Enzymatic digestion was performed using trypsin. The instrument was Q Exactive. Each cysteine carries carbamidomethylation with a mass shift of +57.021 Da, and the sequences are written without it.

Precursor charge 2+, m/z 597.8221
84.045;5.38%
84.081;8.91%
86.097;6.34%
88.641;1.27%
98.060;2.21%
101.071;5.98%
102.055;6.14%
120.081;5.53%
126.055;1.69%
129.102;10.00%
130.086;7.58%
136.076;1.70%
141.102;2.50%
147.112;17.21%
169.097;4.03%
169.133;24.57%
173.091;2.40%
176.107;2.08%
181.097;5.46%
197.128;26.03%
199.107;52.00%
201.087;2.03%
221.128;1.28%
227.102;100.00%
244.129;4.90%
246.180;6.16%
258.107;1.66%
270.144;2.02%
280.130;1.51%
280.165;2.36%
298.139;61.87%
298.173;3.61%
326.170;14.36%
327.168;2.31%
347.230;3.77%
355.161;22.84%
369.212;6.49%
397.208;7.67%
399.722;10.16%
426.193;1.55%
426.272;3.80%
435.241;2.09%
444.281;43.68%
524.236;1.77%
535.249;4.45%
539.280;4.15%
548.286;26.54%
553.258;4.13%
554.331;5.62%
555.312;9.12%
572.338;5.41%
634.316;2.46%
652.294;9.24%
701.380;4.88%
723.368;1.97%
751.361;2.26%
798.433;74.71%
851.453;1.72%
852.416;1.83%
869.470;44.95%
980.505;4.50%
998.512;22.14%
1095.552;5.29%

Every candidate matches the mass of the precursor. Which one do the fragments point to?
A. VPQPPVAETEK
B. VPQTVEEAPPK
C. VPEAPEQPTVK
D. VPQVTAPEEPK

C

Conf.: high, 99%
Assigned peaks:
mz,ion
84.045,Imm-E-H2O
84.081,Imm-K-NH3
101.071,Imm-Q
102.055,Imm-E
129.102,y1-H2O
130.086,y1-NH3
141.102,int AP-CO
147.112,y1
169.097,int AP
169.133,a2
173.091,int EA-CO
181.097,int PT-H2O
197.128,b2
199.107,int PT
201.087,int EA
227.102,int PE
246.180,y2
258.107,int EQ
280.130,int PEA-H2O
298.139,int PEA
298.173,a3
326.170,b3
347.230,y3
355.161,int PEQ
369.212,a4
397.208,b4
399.722,y7^2+
426.272,y4-H2O
435.241,y8^2+
444.281,y4
524.236,int PEAPE
539.280,y10-H2O^2+
548.286,y10^2+
553.258,int PEQPT
554.331,y5-H2O
555.312,y5-NH3
572.338,y5
652.294,int PEAPEQ
701.380,y6
723.368,a7
751.361,b7
798.433,y7
851.453,y8-H2O
869.470,y8
980.505,y9-H2O
998.512,y9